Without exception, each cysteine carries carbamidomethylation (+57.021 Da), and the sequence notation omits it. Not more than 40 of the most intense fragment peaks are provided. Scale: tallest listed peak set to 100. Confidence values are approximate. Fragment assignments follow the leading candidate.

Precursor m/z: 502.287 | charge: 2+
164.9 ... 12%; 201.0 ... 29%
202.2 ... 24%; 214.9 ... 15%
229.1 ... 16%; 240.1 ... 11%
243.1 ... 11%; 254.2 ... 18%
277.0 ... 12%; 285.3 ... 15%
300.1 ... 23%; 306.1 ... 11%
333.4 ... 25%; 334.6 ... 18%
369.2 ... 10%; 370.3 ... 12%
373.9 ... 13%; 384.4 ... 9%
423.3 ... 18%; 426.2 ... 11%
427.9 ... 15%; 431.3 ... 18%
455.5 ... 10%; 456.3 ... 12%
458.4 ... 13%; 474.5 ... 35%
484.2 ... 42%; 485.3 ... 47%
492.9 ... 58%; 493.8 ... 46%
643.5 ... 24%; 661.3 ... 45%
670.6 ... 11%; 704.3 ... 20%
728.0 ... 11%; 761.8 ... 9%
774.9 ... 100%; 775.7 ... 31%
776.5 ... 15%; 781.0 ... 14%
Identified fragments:
| m/z | ion |
|---|---|
| 474.5 | y4+ |
| 229.1 | b2+ |
| 300.1 | b3+ |
| 643.5 | b6+ |
| 492.9 | prec-H2O++ |
Matches:
1) DLAETITLK - 0.90
Elemental formula: C44H78N10O16 | Explained intensity: 18% | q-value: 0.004 | From protein: Glutamine synthetase (glnA_1, A0A136WDX0) | Position in protein: 597-605 | Taxon: Anaerotignum neopropionicum | Residues the ladder does not order: D1-L2, E4-T5, T7-K9

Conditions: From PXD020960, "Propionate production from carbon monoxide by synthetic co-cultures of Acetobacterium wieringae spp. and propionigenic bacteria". Species in the dataset: Acetobacterium wieringae and Anaerotignum neopropionicum DSM 3847. Conditions of this sample: strain: Acetobacterium wieringae strain JM + Anaerotignum neopropionicum DSM 3847; material: cell pellet; treatment: carbon monoxide with 20 mM acetate; medium: basal medium with 1 mM formate, 0.1 g/L yeast extract, 20 mM acetate, CO/N2/CO2 (50:30:20) headspace; time: day 4; extract: SDS lysate, in-gel trypsin digest; fraction: gel slice 1. The protein sample was treated with trypsin for digestion. Spectra were acquired by CID fragmentation; the instrument was LTQ Orbitrap. Fragments were measured at unit resolution, so match them within 0.5 m/z.